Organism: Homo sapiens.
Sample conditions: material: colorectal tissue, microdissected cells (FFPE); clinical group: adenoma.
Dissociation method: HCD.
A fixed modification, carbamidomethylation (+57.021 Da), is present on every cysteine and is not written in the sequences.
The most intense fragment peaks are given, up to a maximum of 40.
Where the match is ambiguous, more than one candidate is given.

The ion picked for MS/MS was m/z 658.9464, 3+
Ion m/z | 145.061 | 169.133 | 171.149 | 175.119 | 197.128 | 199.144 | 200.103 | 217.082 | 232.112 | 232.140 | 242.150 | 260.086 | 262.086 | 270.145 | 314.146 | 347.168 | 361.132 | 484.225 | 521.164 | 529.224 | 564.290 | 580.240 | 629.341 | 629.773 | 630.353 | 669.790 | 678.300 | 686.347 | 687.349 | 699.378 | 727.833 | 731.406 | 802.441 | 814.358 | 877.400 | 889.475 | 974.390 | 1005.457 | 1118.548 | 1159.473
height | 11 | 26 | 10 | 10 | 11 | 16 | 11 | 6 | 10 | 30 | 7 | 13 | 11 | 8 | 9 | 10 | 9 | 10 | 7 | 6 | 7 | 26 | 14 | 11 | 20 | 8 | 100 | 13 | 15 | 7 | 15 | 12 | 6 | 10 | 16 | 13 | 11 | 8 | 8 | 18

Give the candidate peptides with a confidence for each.
#1 SGDTCVPVGQCGCLHDGR, probability 99%

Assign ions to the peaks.
y12^2 at 678.300, y2 at 232.140, y10^2 at 580.240, int VP-CO at 169.133, y10 at 1159.473, y13^2 at 727.833, b3 at 260.086, b2 at 145.061, y8 at 974.390, int VP at 197.128, y11^2 at 629.773, int TC at 262.086, y4 at 484.225, y1 at 175.119, y3 at 347.168, y7 at 814.358, b4 at 361.132, y12-NH3^2 at 669.790, b5 at 521.164, int DT at 217.082